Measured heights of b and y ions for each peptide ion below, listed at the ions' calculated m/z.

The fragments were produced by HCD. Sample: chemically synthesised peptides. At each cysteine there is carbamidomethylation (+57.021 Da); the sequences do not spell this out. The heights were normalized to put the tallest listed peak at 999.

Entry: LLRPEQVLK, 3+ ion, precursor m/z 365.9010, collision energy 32
147.113 999 y1+
192.142 32 b3++
227.175 63 b2+
260.197 547 y2+
357.213 42 y6++
359.265 105 y3+
369.219 32 b6++
383.277 95 b3+
435.264 284 y7++
487.324 42 y4+
491.806 715 y8++
609.372 200 b5+
616.366 21 y5+
713.419 137 y6+
737.430 168 b6+
836.499 337 b7+

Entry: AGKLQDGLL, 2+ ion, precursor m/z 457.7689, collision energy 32
129.066 50 b2+
132.102 999 y1+
245.186 150 y2+
257.161 100 b3+
307.169 40 b6++
335.680 70 b7++
370.245 170 b4+
498.303 200 b5+
545.293 10 y5+
613.330 90 b6+
670.352 559 b7+
783.436 290 b8+
786.472 40 y7+
843.493 60 y8+

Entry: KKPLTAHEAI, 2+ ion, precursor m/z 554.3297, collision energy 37
132.102 119 y1+
203.139 75 y2+
257.197 313 b2+
388.742 60 b7++
426.235 75 y8++
453.264 89 b8++
469.241 373 y4+
540.278 89 y5+
639.419 75 b6+
641.325 179 y6+
754.409 75 y7+
776.478 75 b7+
851.462 999 y8+

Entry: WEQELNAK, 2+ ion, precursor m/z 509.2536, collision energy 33
147.113 450 y1+
218.150 350 y2+
316.129 330 b2+
332.193 639 y3+
444.188 30 b3+
445.277 519 y4+
573.230 30 b4+
574.320 519 y5+
702.378 899 y6+
831.421 999 y7+

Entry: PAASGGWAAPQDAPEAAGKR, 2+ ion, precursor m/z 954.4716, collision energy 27
627.289 166 b7+
698.326 250 b8+
728.405 166 y7+
769.363 500 b9+
799.442 333 y8+
870.427 83 y18++
1109.501 166 b12+
1139.580 999 y11+
1210.617 333 y12+
1281.655 250 y13+

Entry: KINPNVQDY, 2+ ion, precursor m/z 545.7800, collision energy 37
182.081 999 y1+
242.186 70 b2+
284.166 60 b5++
297.108 420 y2+
356.229 490 b3+
453.282 70 b4+
567.325 440 b5+
666.393 270 b6+
735.331 30 y6+
794.452 60 b7+
909.479 160 b8+

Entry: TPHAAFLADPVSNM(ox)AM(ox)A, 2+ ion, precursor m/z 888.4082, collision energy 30
199.108 60 b2+
237.090 999 y2+
308.127 569 y3+
336.167 220 b3+
407.204 270 b4+
455.163 250 y4+
462.732 60 b9++
478.241 390 b5+
511.259 170 b10++
560.793 60 b11++
569.206 200 y5+
604.309 60 b12++
625.309 390 b6+
656.238 300 y6+
661.330 90 b13++
734.848 310 b14++
738.393 450 b7+
770.367 100 b15++
789.358 130 y15++
809.430 370 b8+
852.359 360 y8+
924.457 939 b9+
967.386 50 y9+
1021.510 60 b10+
1120.579 450 b11+
1207.611 130 b12+
1321.654 90 b13+
1468.689 50 b14+

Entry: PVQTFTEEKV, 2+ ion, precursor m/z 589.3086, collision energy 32
118.086 30 y1+
197.128 999 b2+
246.181 519 y2+
325.187 769 b3+
375.224 270 y3+
426.235 240 b4+
491.248 40 y8++
504.266 160 y4+
530.769 20 b9++
573.303 80 b5+
605.314 310 y5+
674.351 80 b6+
752.383 310 y6+
803.393 120 b7+
853.430 639 y7+
932.436 110 b8+
981.489 939 y8+
1080.557 440 y9+

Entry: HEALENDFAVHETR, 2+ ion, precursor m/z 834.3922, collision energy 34
175.119 100 y1+
267.109 999 b2+
276.167 280 y2+
338.146 320 b3+
405.209 90 y3+
451.230 120 b4+
542.268 240 y4+
580.273 80 b5+
609.281 10 y10++
641.337 90 y5+
694.315 20 b6+
712.374 120 y6+
765.863 10 y13++
809.342 60 b7+
859.442 400 y7+
956.411 30 b8+
974.469 110 y8+
1027.448 40 b9+
1088.512 240 y9+
1126.516 60 b10+
1217.555 250 y10+
1330.639 200 y11+
1392.618 10 b12+
1401.676 450 y12+
1530.718 140 y13+

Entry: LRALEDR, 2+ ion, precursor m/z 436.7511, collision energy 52
175.119 999 y1+
270.192 270 b2+
290.146 210 y2+
341.230 140 b3+
419.188 60 y3+
454.314 100 b4+
603.310 90 y5+

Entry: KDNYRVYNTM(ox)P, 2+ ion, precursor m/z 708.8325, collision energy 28
116.071 260 y1+
244.129 80 b2+
263.106 160 y2+
364.154 70 y3+
527.259 70 b8++
577.783 350 b9++
651.301 999 b10++
677.337 719 b5+
776.405 70 b6+
939.468 100 b7+
1053.511 130 b8+
1154.559 140 b9+
1173.536 90 y9+
1301.594 80 b10+

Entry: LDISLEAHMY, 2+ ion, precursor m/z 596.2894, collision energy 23
182.081 270 y1+
229.118 470 b2+
313.122 40 y2+
342.202 220 b3+
429.234 160 b4+
440.232 50 b8++
450.181 90 y3+
482.234 380 y8++
521.218 150 y4+
542.318 60 b5+
650.260 400 y5+
671.361 40 b6+
742.398 20 b7+
763.344 400 y6+
850.376 999 y7+
879.457 60 b8+
963.460 539 y8+
1078.487 200 y9+

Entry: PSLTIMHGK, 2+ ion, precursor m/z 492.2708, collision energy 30
147.113 150 y1+
185.092 569 b2+
204.134 210 y2+
298.176 110 b3+
341.193 410 y3+
343.686 20 y6++
390.707 30 b7++
399.224 70 b4+
400.228 30 y7++
419.218 20 b8++
443.744 50 y8++
472.234 290 y4+
512.308 40 b5+
585.318 250 y5+
643.348 10 b6+
686.365 649 y6+
780.407 30 b7+
799.449 559 y7+
837.429 10 b8+
886.482 999 y8+

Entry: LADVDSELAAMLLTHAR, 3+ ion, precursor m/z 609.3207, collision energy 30
175.119 70 y1+
185.128 679 b2+
246.156 130 y2+
300.155 879 b3+
383.215 200 y3+
484.263 549 y4+
492.276 50 y9++
548.818 190 y10++
597.347 549 y5+
613.340 50 y11++
656.856 330 y12++
710.431 579 y6+
714.369 729 y13++
730.325 160 b7+
763.903 320 y14++
821.417 999 y15++
841.471 450 y7+
856.935 669 y16++
912.508 779 y8+
983.545 739 y9+
1096.630 370 y10+
1225.672 40 y11+
1312.704 70 y12+
1427.731 40 y13+